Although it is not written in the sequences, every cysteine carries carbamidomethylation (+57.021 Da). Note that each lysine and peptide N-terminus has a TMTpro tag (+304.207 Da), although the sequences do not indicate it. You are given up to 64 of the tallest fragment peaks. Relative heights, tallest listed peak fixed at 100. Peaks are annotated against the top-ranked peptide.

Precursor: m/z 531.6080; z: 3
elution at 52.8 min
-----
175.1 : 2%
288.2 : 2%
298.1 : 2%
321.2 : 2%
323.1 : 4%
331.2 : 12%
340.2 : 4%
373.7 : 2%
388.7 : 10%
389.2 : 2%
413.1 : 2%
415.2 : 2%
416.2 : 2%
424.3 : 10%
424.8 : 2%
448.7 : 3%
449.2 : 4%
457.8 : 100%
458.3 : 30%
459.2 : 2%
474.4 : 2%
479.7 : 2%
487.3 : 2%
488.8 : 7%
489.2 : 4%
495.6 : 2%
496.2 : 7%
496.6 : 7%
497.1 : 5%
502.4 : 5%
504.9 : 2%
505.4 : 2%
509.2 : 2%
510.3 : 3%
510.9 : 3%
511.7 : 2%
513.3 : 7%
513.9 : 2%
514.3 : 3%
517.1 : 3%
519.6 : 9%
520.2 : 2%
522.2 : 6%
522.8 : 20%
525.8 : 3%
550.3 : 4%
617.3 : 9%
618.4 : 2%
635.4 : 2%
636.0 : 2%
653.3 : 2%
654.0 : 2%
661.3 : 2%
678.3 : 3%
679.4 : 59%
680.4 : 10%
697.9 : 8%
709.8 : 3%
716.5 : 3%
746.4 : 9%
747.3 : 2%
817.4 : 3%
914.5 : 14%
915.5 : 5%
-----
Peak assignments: y1 +R at 175.1 | y2 +L at 288.2 | y4 +DV at 502.4 | y5 +D at 617.3 | y6 +E at 746.4 | y6(2+) at 373.7 | y7 +A at 817.4 | y8 +P at 914.5 | y8(2+) at 457.8 | b2 +SG at 449.2 | b3 +T at 550.3 | b4 +E at 679.4 | b5(2+) +P at 388.7 | b6(2+) +A at 424.3 | b7(2+) +E at 488.8 | b10(2+) +DDV at 653.3 | b11(2+) +L at 709.8 | b4-H2O at 661.3 | y5 13C at 618.4 | b4 13C at 680.4 | y6 13C at 747.3 | y8 13C at 915.5
Peptide call: SGTEPAEDDVLR
Chance of being right: 0.99
Molecular formula: C60[13C]7H110N16[15N]2O26
Precursor error: +0.5 ppm
Explained intensity: 59%
Backbone bonds with an ion: 9 of 11
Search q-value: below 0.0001
Species: Streptomyces formicae
Order not shown by the fragments: S1-G2, D9-V10

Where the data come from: This sample is of Streptomyces formicae origin. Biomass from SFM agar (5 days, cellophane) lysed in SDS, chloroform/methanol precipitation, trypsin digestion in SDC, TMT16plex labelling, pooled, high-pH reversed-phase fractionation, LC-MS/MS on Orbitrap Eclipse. Conditions of this sample: material: whole-cell biomass; medium: SFM agar; time: 5 days growth. Digested with trypsin. MS2 spectra: CID, acquired on Orbitrap Eclipse. MS2 resolution: low (0.5 m/z tolerance).